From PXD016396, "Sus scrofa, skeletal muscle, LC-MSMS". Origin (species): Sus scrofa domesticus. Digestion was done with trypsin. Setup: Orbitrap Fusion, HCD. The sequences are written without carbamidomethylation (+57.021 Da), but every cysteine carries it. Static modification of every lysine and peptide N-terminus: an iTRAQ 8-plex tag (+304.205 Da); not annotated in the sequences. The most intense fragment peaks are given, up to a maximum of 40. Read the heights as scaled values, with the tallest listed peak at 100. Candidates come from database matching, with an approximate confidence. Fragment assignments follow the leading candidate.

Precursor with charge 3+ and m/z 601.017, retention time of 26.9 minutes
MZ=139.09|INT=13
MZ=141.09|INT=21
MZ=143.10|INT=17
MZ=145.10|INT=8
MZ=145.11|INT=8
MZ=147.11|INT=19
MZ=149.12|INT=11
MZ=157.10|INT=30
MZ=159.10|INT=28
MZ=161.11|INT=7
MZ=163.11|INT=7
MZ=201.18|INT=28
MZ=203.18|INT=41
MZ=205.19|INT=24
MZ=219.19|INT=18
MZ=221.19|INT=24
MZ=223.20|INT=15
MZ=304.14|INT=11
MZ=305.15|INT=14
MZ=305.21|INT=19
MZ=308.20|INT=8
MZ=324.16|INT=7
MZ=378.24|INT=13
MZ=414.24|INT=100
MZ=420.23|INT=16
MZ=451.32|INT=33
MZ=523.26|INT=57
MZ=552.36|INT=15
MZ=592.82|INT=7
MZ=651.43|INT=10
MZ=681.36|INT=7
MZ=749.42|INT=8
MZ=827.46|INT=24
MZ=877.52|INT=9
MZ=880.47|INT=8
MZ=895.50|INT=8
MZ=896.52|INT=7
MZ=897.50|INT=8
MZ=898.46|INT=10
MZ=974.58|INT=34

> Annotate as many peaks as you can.
451.32  y1
552.36  y2
651.43  y3
877.52  y5
974.58  y6
308.20  b3^2+
827.46  b5
414.24  b5^2+
324.16  internal-PPE

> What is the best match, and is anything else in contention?
1) PGRPDPPEVTK 99%